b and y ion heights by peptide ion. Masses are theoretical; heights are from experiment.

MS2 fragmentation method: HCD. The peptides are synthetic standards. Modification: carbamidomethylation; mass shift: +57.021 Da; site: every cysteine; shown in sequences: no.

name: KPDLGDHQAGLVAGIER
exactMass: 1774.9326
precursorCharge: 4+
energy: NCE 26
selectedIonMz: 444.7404
mass_to_charge: [175.119, 209.126, 226.155, 237.637, 273.156, 304.162, 341.182, 382.190, 417.246, 446.220, 474.267, 481.738, 510.249, 545.304, 566.791, 616.325, 626.314, 644.373, 651.844, 680.354, 763.373, 1019.490, 1132.575]
intensity: [9, 4, 2, 3, 10, 22, 1, 1, 13, 10, 79, 11, 93, 73, 100, 27, 1, 3, 2, 3, 3, 2, 2]
ion: ["y1", "y3++", "b2", "y4++", "y5++", "y2", "b3", "b7++", "y3", "b8++", "y4", "b9++", "b10++", "y5", "b11++", "b12++", "b6", "y6", "b13++", "b14++", "b7", "b10", "b11"]

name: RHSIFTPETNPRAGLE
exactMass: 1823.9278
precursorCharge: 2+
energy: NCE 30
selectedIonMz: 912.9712
mass_to_charge: [148.060, 294.167, 381.199, 494.283, 535.275, 641.352, 642.357, 718.873, 742.399, 754.392, 756.400, 782.903, 834.921, 839.452, 857.448, 968.495, 1069.542, 1083.543, 1183.585, 1184.591, 1331.659, 1444.743, 1531.775, 1668.834]
intensity: [19, 21, 10, 15, 15, 31, 88, 100, 52, 23, 25, 23, 52, 83, 96, 75, 12, 81, 79, 67, 31, 15, 38, 33]
ion: ["y1", "b2", "b3", "b4", "b9++", "b5", "y6", "b12++", "b6", "b13++", "y7", "b14++", "y15++", "b7", "y8", "b8", "b9", "y10", "b10", "y11", "y12", "y13", "y14", "y15"]

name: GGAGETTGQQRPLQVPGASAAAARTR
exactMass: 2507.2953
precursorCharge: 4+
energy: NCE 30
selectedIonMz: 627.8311
mass_to_charge: [115.050, 186.087, 243.109, 343.525, 372.151, 466.257, 473.199, 489.279, 514.783, 541.313, 564.318, 574.247, 583.999, 626.685, 645.693, 679.375, 713.058, 733.415, 756.072, 775.079, 798.758, 1028.560]
intensity: [2, 8, 7, 5, 5, 1, 3, 1, 28, 6, 5, 1, 9, 9, 52, 56, 100, 9, 24, 50, 4, 2]
ion: ["b2", "b3", "b4", "y11+++", "b5", "y10++", "b6", "y15+++", "y11++", "y16+++", "y12++", "b7", "y17+++", "y18+++", "y19+++", "y20+++", "y21+++", "y15++", "y22+++", "y23+++", "y24+++", "y11"]

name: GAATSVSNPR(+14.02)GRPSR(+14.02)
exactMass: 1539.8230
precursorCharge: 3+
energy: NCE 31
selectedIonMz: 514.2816
mass_to_charge: [129.066, 189.135, 200.103, 293.675, 301.151, 373.219, 388.183, 427.259, 484.281, 527.797, 577.331, 584.813, 620.847, 671.371, 706.889, 742.408]
intensity: [31, 4, 18, 3, 7, 4, 1, 4, 4, 18, 24, 3, 100, 89, 69, 2]
ion: ["b2", "y1", "b3", "y5++", "b4", "y3", "b5", "y7++", "y8++", "y9++", "y10++", "b12++", "y11++", "y12++", "y13++", "y14++"]

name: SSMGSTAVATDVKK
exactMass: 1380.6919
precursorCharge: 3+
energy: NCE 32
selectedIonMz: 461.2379
mass_to_charge: [147.113, 175.071, 275.208, 295.679, 331.198, 363.133, 374.276, 380.732, 416.250, 466.774, 489.303, 510.290, 538.801, 590.351, 604.321, 622.250, 647.837, 661.388, 760.456, 831.493, 932.541, 1019.573, 1076.595]
intensity: [16, 37, 26, 5, 7, 5, 23, 6, 3, 7, 14, 4, 20, 39, 8, 3, 3, 100, 56, 30, 12, 5, 14]
ion: ["y1", "b2", "y2", "y5++", "y6++", "b4", "y3", "y7++", "y8++", "y9++", "y4", "y10++", "y11++", "y5", "y12++", "b7", "y13++", "y6", "y7", "y8", "y9", "y10", "y11"]

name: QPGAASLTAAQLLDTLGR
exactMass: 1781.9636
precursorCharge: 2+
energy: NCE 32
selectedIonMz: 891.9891
mass_to_charge: [175.119, 226.119, 232.140, 345.224, 446.272, 561.299, 674.383, 726.378, 787.467, 827.960, 868.452, 915.526, 986.563, 1057.600, 1158.648, 1271.732, 1358.764, 1429.801, 1500.838, 1557.859]
intensity: [21, 9, 12, 7, 44, 19, 19, 2, 21, 5, 2, 26, 51, 60, 100, 40, 58, 33, 5, 35]
ion: ["y1", "b2", "y2", "y3", "y4", "y5", "y6", "b8", "y7", "y17++", "b10", "y8", "y9", "y10", "y11", "y12", "y13", "y14", "y15", "y16"]

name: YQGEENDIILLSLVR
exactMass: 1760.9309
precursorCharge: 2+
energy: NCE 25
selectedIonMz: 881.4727
mass_to_charge: [175.119, 274.187, 292.129, 349.151, 387.271, 474.303, 478.193, 587.388, 607.236, 700.472, 721.279, 735.912, 799.941, 813.556, 836.306, 926.640, 949.390, 1041.667, 1062.474, 1155.710, 1175.558, 1284.752, 1288.642, 1375.674, 1413.795, 1470.816, 1587.826]
intensity: [12, 10, 92, 13, 16, 74, 15, 43, 11, 71, 6, 3, 21, 63, 14, 26, 16, 20, 19, 36, 14, 35, 14, 3, 9, 100, 2]
ion: ["y1", "y2", "b2", "b3", "y3", "y4", "b4", "y5", "b5", "y6", "b6", "y13++", "y14++", "y7", "b7", "y8", "b8", "y9", "b9", "y10", "b10", "y11", "b11", "b12", "y12", "y13", "b14"]

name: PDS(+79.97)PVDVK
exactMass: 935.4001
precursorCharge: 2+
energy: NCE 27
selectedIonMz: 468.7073
mass_to_charge: [147.113, 213.087, 246.181, 361.208, 380.085, 460.277, 557.329, 576.207, 691.233, 724.328, 790.302, 839.355]
intensity: [28, 13, 100, 10, 35, 2, 29, 10, 71, 6, 1, 13]
ion: ["y1", "b2", "y2", "y3", "b3", "y4", "y5", "b5", "b6", "y6", "b7", "y7"]

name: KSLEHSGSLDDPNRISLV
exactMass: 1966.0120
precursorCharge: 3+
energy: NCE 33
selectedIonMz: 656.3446
mass_to_charge: [118.086, 216.134, 231.170, 298.164, 318.202, 329.218, 341.680, 370.190, 399.745, 413.706, 458.261, 470.248, 514.772, 527.762, 585.275, 587.388, 595.320, 682.352, 701.430, 739.373, 755.386, 768.874, 798.483, 825.416, 826.405, 868.932, 913.510, 919.966, 925.474, 939.489, 1028.537, 1054.516, 1141.621, 1169.543, 1228.653]
intensity: [59, 4, 24, 9, 4, 4, 6, 7, 22, 22, 9, 6, 4, 26, 24, 4, 19, 9, 9, 6, 7, 9, 100, 9, 17, 26, 20, 6, 11, 6, 19, 6, 4, 13, 4]
ion: ["y1", "b2", "y2", "b5++", "y3", "b3", "b6++", "b7++", "y7++", "b8++", "b4", "b9++", "y9++", "b10++", "b11++", "y5", "b5", "b6", "y6", "b7", "y14++", "b14++", "y7", "b15++", "b8", "b16++", "y8", "y17++", "b17++", "b9", "y9", "b10", "y10", "b11", "y11"]

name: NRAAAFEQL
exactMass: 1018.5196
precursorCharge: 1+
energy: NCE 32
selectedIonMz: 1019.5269
mass_to_charge: [260.160, 271.151, 342.188, 413.226, 484.263, 536.271, 631.331, 760.374, 888.432]
intensity: [21, 38, 14, 19, 18, 11, 14, 100, 44]
ion: ["y2", "b2", "b3", "b4", "b5", "y4", "b6", "b7", "b8"]

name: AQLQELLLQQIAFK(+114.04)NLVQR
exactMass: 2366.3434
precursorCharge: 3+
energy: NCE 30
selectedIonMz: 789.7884
mass_to_charge: [175.119, 200.103, 303.178, 313.187, 402.246, 436.259, 441.246, 509.793, 515.330, 545.312, 570.288, 629.373, 683.372, 729.912, 786.454, 796.456, 842.996, 871.511, 899.539, 909.540, 964.060, 1018.579, 1028.089, 1084.631, 1089.616, 1202.700, 1330.759, 1458.818, 1571.902]
intensity: [14, 100, 17, 21, 16, 6, 7, 14, 7, 10, 7, 29, 8, 6, 25, 11, 16, 25, 23, 7, 21, 39, 16, 18, 67, 28, 23, 13, 6]
ion: ["y1", "b2", "y2", "b3", "y3", "y6++", "b4", "y7++", "y4", "y8++", "b5", "y5", "b6", "y11++", "y12++", "b7", "y13++", "y6", "y14++", "b8", "y15++", "y7", "y16++", "y17++", "y8", "y9", "y10", "y11", "y12"]

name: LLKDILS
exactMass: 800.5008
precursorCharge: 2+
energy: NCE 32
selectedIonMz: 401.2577
mass_to_charge: [106.050, 219.134, 227.175, 355.270, 470.297, 575.340, 583.381, 688.424, 696.465]
intensity: [66, 12, 20, 9, 100, 27, 72, 5, 7]
ion: ["y1", "y2", "b2", "b3", "b4", "y5", "b5", "y6", "b6"]

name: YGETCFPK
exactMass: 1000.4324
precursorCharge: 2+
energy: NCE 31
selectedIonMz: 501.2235
mass_to_charge: [147.113, 221.092, 244.166, 326.660, 350.135, 391.234, 451.182, 551.265, 652.312, 781.355, 838.376]
intensity: [26, 39, 89, 2, 7, 20, 1, 13, 35, 26, 100]
ion: ["y1", "b2", "y2", "y5++", "b3", "y3", "b4", "y4", "y5", "y6", "y7"]